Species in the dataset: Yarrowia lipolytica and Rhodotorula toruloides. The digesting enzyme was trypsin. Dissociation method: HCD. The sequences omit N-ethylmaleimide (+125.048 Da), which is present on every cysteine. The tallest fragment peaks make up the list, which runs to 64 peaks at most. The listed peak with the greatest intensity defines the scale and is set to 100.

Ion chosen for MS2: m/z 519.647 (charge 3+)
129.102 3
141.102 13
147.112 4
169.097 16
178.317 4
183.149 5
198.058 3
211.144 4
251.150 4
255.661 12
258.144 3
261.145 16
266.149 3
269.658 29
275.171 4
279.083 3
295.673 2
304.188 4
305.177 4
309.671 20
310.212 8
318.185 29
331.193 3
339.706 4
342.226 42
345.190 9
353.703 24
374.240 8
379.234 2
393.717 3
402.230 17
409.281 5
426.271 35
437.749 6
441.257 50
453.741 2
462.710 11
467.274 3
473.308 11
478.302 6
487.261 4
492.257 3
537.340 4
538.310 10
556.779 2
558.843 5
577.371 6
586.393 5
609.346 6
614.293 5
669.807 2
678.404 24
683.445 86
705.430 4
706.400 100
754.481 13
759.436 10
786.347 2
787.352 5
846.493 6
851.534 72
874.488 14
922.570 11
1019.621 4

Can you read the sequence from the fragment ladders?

The precursor ion (m/z 519.647, charge 3+) has a neutral mass of 1555.919 Da.

Beginning at water plus a proton (19.018), read the y ions from the C-terminus:
y1 147.112: +128.094 = K
y2 275.171: +128.059 = Q
y3 374.240: +99.069 = V
y4 473.308: +99.068 = V
y5 586.393: +113.085 = L/I
y6 683.445: +97.052 = P
y7 754.481: +71.036 = A
y8 851.534: +97.053 = P
y9 922.570: +71.036 = A
y10 1019.621: +97.051 = P
MH+ - last y ion: 537.31 = a gap that this step does not resolve

Reading from the N-terminal end, the b series starts at a proton (1.007):
b? 441.257: +440.250 = a gap that this step does not resolve
b? 538.310: +97.053 = P
b? 706.400: +168.090 = a gap, perhaps A + P
b? 874.488: +168.088 = a gap, perhaps A + P

Result: (440.250 Da)PPAPAPLVVQK, incomplete where a mass is shown. L stands for leucine or isoleucine, which have the same mass.

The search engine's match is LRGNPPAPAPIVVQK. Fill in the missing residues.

LRGN accounts for the 440.250 gap (calc. 440.250).
Calculated mass 1555.920 Da; observed 1555.919 Da.

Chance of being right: 99%
Annotation:
b7	706.400
y6	683.445
y8	851.534
b4	441.257
y6++	342.226
y8++	426.271
b5++	269.658
b6++	318.185
b7++	353.703
a7	678.404
b6-NH3++	309.671
b8++	402.230
b5-NH3++	261.145
int(PA)	169.097
b9	874.488
y7	754.481
int(PA-CO)	141.102
y4	473.308
y9	922.570
b5	538.310
b7-NH3++	345.190
int(PIV)	310.212
y3	374.240
b9++	437.749
int(PAPIVV)	577.371
a9	846.493
int(PAPIV)	478.302
y11++	558.843
int(PI-CO)	183.149
y5	586.393
int(PIVV)	409.281
y2	275.171
int(PI)	211.144
y10	1019.621
y1	147.112
int(PIVVQ)	537.340
y2-NH3	258.144
int(PPA)	266.149
y1-H2O	129.102
b8-NH3++	393.717
int(PAPI)	379.234